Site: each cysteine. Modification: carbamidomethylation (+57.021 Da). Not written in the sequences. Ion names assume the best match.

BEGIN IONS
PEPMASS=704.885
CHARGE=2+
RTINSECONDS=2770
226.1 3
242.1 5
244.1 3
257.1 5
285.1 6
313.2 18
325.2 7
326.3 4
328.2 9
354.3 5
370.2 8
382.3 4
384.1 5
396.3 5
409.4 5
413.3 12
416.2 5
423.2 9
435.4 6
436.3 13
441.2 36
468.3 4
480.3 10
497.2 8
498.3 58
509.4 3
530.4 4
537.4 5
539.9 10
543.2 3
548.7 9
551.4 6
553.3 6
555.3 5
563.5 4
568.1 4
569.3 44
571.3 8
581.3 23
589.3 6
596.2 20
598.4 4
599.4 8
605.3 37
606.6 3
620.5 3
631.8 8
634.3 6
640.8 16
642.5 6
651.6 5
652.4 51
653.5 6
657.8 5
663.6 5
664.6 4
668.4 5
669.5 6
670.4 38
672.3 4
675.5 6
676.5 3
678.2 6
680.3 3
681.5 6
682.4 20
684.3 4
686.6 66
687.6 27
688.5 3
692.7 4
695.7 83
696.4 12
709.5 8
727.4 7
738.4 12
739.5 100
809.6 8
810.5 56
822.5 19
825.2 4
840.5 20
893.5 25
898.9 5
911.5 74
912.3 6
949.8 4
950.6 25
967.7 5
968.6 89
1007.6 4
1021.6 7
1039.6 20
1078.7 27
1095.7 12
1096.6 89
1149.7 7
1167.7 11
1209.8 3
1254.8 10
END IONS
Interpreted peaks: 242.1 y2, 569.3 y7, 682.4 y8, 739.5 y9, 810.5 y10, 911.5 y11, 968.6 y12, 1039.6 y13, 1096.6 y14, 548.7 y14^2, 605.3 y15^2, 370.2 b5, 599.4 b8, 670.4 b9, 727.4 b10, 840.5 b11, 1167.7 b16, 1254.8 b17, 551.4 y7-H2O, 1021.6 y13-H2O, 539.9 y14-H2O^2, 581.3 b8-H2O, 652.4 b9-H2O, 709.5 b10-H2O, 822.5 b11-H2O, 1007.6 b14-H2O, 285.1 a4, 413.3 a6, 571.3 a8, 313.2 y3 or b4, 423.2 b6-H2O or y5-H2O, 441.2 y5 or b6, 480.3 b7-H2O or y6-H2O, 498.3 y6 or b7, 893.5 b12-H2O or y11-H2O, 950.6 b13-H2O or y12-H2O, 695.7 prec-H2O^2, 653.5 b9-H2O isotope, 912.3 y11 isotope
Rank 1: GAAIGAGTAGLAGGAASK[+8.0142] (0.99)
Calculated monoisotopic mass: 1407.7561 Da | Bonds covered: 11 of 17 | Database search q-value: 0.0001 | Source protein: Elastin-binding protein EbpS (ebpS, A6QH29) | Location: 265-282 | Taxon: Staphylococcus aureus | Order not shown by the fragments: G1-A3, A12-A16

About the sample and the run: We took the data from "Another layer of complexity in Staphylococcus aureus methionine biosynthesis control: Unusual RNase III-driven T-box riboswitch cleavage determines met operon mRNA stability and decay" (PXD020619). Organism: Staphylococcus aureus subsp. aureus str. Newman. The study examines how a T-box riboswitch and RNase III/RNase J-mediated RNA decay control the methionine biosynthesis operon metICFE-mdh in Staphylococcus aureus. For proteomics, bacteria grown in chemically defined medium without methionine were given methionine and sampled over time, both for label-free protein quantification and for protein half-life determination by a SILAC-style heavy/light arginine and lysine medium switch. Digest: trypsin. Tandem mass spectra were obtained by CID. Expect fragment mass errors of up to 0.5 m/z.